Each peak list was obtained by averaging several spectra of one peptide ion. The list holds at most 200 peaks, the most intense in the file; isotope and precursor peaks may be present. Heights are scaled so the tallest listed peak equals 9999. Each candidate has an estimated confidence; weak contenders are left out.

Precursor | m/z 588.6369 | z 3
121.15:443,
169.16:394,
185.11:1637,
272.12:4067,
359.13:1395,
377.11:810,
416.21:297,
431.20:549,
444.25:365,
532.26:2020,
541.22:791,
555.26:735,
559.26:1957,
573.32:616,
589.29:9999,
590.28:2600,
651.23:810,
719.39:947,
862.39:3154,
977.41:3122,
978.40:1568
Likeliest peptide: AGTFVTLPDGSEGFLPR (0.90)
PTMs: none; Elemental formula: C80H122N20O25; Calculated monoisotopic mass: 1762.8890 Da; Order not shown by the fragments: A1-F4, V5-P8, G10-G13, F14-L15, P16-R17
Annotated peaks: y2 at 272.12, b4-H2O at 359.13, b4 at 377.11, y4 at 532.26, b6-H2O at 559.26, y8 at 862.39, y9 at 977.41, y9 M+1 at 978.40

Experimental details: Sample species: Zea mays. Frag. method: HCD. Fragment tolerance: 0.5 m/z.